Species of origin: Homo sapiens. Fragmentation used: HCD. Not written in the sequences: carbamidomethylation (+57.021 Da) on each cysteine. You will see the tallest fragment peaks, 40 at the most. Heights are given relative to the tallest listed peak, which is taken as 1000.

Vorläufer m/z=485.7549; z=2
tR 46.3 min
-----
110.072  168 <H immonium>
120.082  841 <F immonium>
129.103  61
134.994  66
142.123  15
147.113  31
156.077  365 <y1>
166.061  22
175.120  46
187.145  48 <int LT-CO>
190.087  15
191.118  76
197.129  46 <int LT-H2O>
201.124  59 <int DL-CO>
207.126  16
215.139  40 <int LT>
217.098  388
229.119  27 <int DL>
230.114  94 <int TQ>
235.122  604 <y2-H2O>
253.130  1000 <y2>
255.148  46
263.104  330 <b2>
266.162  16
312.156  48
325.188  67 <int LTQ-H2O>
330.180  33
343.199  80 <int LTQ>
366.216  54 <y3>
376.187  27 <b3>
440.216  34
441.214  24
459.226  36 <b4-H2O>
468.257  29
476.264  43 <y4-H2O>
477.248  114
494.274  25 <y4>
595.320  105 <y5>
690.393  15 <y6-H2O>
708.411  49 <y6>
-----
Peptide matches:
- FDLTQIPH	99%
PTMs: none
Elemental formula: C45H67N11O13
Monoisotopic mass: 969.4920 Da
Matched intensity: 79%
From protein: Bone morphogenetic protein 5 (BMP5, P22003)
Protein's organism: Homo sapiens